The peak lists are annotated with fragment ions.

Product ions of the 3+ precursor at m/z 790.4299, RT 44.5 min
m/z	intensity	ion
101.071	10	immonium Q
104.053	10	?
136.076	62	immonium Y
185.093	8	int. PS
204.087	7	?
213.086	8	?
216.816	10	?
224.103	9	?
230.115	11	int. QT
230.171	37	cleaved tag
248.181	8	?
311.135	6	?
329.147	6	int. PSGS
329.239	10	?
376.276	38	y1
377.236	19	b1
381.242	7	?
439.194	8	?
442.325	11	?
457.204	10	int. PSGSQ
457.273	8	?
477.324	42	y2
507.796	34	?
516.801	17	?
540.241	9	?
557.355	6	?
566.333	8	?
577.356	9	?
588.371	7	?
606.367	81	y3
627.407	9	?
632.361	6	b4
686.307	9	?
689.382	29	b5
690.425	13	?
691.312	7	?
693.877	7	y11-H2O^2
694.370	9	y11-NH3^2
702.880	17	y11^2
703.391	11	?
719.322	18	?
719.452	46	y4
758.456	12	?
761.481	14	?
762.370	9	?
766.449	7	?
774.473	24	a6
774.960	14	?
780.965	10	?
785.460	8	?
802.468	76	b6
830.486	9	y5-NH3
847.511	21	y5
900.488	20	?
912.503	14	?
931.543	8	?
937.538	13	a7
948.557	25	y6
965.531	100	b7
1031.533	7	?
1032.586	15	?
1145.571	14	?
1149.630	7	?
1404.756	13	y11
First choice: [TMT6plex]-FPASGLYPSGSQTQIETK[TMT6plex]
Confidence in the match: 0.99
Modifications: a TMT 6/10/11-plex tag on the N-terminus and a TMT 6/10/11-plex tag on K18 | Calculated mass: 2368.2680 Da | Backbone bonds with an ion: 11 of 17 | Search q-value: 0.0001 | Precursor neutral mass: 2368.268 Da | Stretches of unproven order: P2-S4, P8-Q12

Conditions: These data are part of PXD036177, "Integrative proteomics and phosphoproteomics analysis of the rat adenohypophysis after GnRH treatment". Species: Rattus norvegicus. enzyme=trypsin. Setup: Q Exactive HF, HCD.